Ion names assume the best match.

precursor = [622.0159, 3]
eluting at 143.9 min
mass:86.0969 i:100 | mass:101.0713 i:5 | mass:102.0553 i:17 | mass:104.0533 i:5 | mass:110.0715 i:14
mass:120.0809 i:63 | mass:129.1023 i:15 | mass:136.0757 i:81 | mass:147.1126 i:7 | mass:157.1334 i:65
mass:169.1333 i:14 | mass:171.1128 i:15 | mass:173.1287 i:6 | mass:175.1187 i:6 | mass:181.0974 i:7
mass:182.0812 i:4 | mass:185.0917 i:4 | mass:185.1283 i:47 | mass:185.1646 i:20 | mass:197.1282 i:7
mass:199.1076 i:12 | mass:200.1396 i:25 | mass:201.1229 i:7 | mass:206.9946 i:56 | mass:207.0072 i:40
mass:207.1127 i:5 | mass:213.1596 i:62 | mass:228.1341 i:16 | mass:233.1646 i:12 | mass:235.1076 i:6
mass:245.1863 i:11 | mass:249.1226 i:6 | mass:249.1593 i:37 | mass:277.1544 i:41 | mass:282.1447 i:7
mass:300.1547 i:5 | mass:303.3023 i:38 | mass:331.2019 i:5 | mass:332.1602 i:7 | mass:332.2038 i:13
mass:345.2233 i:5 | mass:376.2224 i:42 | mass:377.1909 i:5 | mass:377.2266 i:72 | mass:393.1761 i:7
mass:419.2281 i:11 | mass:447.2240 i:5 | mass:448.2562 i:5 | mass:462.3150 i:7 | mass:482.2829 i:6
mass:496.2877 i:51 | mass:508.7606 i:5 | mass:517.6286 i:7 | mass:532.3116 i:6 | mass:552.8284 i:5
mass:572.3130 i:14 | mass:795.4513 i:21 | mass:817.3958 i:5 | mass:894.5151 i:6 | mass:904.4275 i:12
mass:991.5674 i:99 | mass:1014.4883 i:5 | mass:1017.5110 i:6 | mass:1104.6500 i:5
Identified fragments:
175.1187 → y1 +R
345.2233 → y3 +GL
482.2829 → y4 +H
795.4513 → y7 +AEL
894.5151 → y8 +V
991.5674 → y9 +P
496.2877 → y9++
1104.6500 → y10 +L
552.8284 → y10++
517.6286 → y14+++
185.1283 → b2 +AL
157.1334 → a2
282.1447 → internal-PTT-H2O
300.1547 → internal-PTT
447.2240 → internal-PTTF
86.0969 → imm L/I
102.0553 → imm E
110.0715 → imm H
120.0809 → imm F
ID: ALEPTTFLPVAELHGLR
Match probability: 0.99
Could also be: -
Bond coverage: 9 of 16
From protein: Genetic suppressor element 1 (Gse1, Q3U3C9)
Protein positions: 402-418
Neutral mass: 1863.026 Da
Stretches of unproven order: A1-L2, P4-F7, A11-L13, G15-L16

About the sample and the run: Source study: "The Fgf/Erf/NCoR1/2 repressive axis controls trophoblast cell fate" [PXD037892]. Species: Mus musculus. The sample: strain: TSGFP trophoblast stem cell line; material: trophoblast stem cells; genotype: Tbl1x-3xFlag overexpression; treatment: PD0325901; dose: 3 µM; extract: anti-FLAG co-immunoprecipitation of nuclear extract, on-bead digest; method: Q Exactive HF. Digestion protease: trypsin. Precursors were fragmented using HCD.